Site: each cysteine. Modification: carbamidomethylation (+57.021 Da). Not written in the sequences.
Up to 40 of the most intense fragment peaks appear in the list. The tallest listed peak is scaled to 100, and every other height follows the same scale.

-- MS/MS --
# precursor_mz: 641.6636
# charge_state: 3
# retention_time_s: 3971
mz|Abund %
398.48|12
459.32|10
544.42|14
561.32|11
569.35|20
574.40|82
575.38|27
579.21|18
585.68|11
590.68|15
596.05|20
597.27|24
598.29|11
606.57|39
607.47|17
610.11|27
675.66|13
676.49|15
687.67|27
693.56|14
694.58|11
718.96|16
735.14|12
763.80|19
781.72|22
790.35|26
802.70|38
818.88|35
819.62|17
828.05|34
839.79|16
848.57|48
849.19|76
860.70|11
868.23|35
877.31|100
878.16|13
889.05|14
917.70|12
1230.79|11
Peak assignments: -
Matches: unknown
Measured neutral mass: 1921.969 Da

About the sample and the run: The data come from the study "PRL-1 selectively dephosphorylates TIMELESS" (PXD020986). Sample source (organism): Drosophila melanogaster. Sample details: strain: S2; material: cells, immunoprecipitated gel band. The proteins had been digested by trypsin. Data were collected with CID fragmentation on LTQ Orbitrap Elite. Fragments were measured at unit resolution, so match them within 0.5 m/z.